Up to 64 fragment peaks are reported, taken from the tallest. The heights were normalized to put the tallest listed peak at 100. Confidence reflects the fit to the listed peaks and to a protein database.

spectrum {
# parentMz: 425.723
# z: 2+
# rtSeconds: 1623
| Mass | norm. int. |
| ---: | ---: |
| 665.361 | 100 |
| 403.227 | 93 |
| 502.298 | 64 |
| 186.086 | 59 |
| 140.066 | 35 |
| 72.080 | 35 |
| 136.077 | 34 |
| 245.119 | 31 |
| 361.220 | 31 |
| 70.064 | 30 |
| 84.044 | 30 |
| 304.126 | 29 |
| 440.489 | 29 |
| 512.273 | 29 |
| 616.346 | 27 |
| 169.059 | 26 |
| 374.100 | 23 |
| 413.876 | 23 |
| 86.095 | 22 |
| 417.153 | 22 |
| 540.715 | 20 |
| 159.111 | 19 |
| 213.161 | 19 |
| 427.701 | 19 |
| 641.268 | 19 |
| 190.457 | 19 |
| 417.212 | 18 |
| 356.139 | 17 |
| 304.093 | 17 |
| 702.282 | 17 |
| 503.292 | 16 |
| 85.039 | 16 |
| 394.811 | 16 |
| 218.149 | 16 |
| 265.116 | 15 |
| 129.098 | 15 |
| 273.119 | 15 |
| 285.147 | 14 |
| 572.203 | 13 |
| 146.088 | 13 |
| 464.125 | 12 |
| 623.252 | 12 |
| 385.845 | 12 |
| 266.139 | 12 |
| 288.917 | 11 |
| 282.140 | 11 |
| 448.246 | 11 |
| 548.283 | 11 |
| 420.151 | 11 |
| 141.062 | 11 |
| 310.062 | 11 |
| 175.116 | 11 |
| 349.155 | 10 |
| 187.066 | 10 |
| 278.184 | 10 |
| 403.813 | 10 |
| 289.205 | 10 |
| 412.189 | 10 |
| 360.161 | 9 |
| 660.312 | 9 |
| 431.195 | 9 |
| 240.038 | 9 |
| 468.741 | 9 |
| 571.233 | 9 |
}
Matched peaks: y1 +R = 175.116, y3 +ID = 403.227, y4 +V = 502.298, y5 +Y = 665.361, b2 +AN = 186.086, b3 +Y = 349.155, y2-NH3 = 273.119, b2-NH3 = 169.059, b4-NH3 = 431.195, prec-NH3^2 = 417.212, immonium V = 72.080, immonium L/I = 86.095, immonium Y = 136.077
Candidate: ANYVIDR (90%)
Modifications: none | Calculated mass: 849.4345 Da | Bonds covered: 4 of 6 | From protein: DNA-directed RNA polymerase (rpoB'', I3R1G0) | Residues: 295-301 | Protein's organism: Haloferax mediterranei

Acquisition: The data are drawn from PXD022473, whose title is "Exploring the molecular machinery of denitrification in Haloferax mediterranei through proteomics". Species of origin: Haloferax mediterranei ATCC 33500. Sample conditions: strain: R-4 (ATCC 33500); material: membrane fraction (detergent micelles); genotype: wild type; treatment: anaerobic with 50 mM nitrate (denitrifying); time: 6 days anaerobic incubation; medium: 20% salt water with 0.5% yeast extract; extract: Triton X-100 solubilised membrane proteins; method: reversed-phase peptide LC, positive ESI QTOF, Auto MS/MS. The proteins underwent trypsin digestion. The spectra were recorded with CID fragmentation.